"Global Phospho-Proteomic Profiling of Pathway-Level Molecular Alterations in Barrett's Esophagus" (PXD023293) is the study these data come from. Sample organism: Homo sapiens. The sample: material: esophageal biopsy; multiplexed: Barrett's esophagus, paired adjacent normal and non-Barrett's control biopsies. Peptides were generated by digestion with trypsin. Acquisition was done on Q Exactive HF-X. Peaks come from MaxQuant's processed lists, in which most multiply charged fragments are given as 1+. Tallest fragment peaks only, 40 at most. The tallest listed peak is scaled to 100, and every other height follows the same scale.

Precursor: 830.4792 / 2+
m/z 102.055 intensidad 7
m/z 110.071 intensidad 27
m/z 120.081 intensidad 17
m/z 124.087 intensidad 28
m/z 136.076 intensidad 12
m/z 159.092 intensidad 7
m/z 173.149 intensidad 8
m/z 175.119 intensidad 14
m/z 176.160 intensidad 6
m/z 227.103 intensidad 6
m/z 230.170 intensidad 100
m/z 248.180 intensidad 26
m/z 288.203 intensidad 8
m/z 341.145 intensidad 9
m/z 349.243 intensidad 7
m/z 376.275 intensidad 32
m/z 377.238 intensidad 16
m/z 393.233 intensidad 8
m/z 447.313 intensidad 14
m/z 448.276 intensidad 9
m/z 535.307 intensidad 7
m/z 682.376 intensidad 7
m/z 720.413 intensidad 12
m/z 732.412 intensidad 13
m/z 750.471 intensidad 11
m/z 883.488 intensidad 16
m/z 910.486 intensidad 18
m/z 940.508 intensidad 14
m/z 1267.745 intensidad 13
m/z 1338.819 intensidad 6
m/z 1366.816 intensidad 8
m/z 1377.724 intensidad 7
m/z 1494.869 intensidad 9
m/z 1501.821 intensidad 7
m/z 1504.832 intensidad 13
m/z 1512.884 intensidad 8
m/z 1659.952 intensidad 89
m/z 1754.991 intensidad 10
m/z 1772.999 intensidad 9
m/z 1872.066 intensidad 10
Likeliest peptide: [TMT6plex]-FASFIDK[TMT6plex]VQF
Conf.: 99%
Elemental formula: C75[13C]8H124N14[15N]2O19 | Theoretical neutral mass: 1658.9438 Da | Cleavages seen: 8 of 9 | Protein: Keratin, type II cytoskeletal 4 (KRT4, P19013) | Protein positions: 148-157 | Organism: Homo sapiens | Residues the ladder does not order: I5-D6
Matched peaks:
120.081,F immonium
230.170,tag ion
349.243,a1+
377.238,b1+
448.276,b2+
535.307,b3+
682.376,b4+
750.471,y4+
910.486,b6+
1267.745,b7+
1338.819,a8+
1366.816,b8+
1494.869,b9+
1659.952,precursor+